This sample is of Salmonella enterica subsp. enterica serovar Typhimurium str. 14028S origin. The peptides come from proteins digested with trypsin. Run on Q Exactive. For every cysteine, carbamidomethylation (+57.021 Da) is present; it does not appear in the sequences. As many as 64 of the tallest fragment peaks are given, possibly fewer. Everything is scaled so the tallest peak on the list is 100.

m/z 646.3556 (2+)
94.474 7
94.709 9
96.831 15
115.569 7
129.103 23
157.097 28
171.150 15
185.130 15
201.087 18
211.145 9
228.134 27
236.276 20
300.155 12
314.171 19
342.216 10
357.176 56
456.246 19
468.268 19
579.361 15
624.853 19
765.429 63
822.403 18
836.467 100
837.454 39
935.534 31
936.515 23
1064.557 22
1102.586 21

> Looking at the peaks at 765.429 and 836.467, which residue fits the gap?
Subtraction gives 71.038, which matches the residue mass of alanine (A) (71.037).

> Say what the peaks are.
y4 579.361 | y6 +GE 765.429 | y7 +A 836.467 | y8 +V 935.534 | y8++ 468.268 | b1 +[Carbamyl]-L 157.097 | b2 +A 228.134 | b3 +E 357.176 | b4 +V 456.246 | a1 129.103 | AE internal 201.087 | AEV internal 300.155

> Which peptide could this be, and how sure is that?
{"[Carbamyl]-LAEVAGEYLRK": "highly likely, 90%"}

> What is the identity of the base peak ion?
The annotation at m/z 836.467 is y7, which stands for the last 7 residues (AGEYLRK), charge 1+.

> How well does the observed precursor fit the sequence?
The theoretical value, m/z 646.3539, yields a relative error of +2.7 ppm.

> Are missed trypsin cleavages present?
n = 1; after R10.